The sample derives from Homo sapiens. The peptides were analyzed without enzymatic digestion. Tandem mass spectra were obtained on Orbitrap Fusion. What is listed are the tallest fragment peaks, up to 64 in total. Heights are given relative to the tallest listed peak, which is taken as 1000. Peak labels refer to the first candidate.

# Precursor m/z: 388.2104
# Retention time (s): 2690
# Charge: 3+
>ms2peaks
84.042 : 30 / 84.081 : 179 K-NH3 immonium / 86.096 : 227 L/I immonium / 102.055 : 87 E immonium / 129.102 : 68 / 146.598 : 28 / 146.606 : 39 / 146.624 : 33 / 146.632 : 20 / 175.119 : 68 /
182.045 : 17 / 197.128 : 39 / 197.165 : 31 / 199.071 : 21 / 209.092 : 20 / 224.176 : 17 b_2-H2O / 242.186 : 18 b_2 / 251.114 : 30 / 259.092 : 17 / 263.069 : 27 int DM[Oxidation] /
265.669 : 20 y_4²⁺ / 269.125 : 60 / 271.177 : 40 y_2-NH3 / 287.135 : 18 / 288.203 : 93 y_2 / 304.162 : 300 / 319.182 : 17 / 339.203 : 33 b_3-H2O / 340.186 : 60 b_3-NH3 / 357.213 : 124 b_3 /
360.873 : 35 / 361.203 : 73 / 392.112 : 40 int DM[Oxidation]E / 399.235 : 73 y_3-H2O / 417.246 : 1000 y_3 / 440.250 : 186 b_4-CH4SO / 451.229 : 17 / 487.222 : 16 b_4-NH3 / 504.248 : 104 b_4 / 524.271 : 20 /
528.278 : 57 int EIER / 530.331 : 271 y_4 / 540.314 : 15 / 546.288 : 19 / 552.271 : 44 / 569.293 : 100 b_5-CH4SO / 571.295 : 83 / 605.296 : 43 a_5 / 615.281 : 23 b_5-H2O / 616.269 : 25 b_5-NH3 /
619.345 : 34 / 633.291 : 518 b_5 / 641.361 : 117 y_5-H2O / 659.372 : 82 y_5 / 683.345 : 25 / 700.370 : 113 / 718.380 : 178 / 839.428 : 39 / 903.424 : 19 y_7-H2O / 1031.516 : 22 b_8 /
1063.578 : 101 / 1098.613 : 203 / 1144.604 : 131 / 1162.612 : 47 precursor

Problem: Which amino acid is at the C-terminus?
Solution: Leucine or isoleucine, L/I.

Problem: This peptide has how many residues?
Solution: The peptide has 9 residues.

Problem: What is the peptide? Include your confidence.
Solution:
* KLDM[Oxidation]EIERI	0.99

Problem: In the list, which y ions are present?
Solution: y2, y3, y4 and y5.